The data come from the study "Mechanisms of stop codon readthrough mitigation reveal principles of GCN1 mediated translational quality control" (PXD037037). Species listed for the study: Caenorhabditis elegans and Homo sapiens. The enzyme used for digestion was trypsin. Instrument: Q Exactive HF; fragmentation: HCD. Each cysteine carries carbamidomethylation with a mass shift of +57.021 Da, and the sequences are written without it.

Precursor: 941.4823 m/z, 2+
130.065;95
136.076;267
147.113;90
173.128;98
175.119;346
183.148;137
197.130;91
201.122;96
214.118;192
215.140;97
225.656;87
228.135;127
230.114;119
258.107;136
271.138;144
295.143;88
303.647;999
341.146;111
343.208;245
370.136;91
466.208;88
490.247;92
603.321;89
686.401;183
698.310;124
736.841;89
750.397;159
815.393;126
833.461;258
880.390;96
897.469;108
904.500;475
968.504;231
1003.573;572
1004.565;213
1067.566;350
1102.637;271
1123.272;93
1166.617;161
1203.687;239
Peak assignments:
* 175.119 = y1 +R
* 343.208 = y3 +PA
* 490.247 = y4 +M(ox)
* 603.321 = y5 +I
* 750.397 = y6 +F
* 897.469 = y7 +F
* 968.504 = y8 +A
* 1067.566 = y9 +V
* 1166.617 = y10 +V
* 214.118 = b2 +VN
* 271.138 = b3 +G
* 815.393 = b8
* 686.401 = y6-CH4SO
* 833.461 = y7-CH4SO
* 904.500 = y8-CH4SO
* 1003.573 = y9-CH4SO
* 1102.637 = y10-CH4SO
* 1203.687 = y11-CH4SO
* 341.146 = b4-NH3
* 698.310 = b7-H2O
Peptide: VNGSEQTVVAFFIM(ox)PAR, probability 0.99
Modified residues: oxidation on M14
Calculated monoisotopic mass: 1880.9455 Da
Mass error: +2.4 ppm
Intensity explained: 58%
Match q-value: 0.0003
Source protein: Glycogen [starch] synthase, muscle (GYS1, P13807)
Protein positions: 355-371
Species: Homo sapiens
Observed mass: 1880.950 Da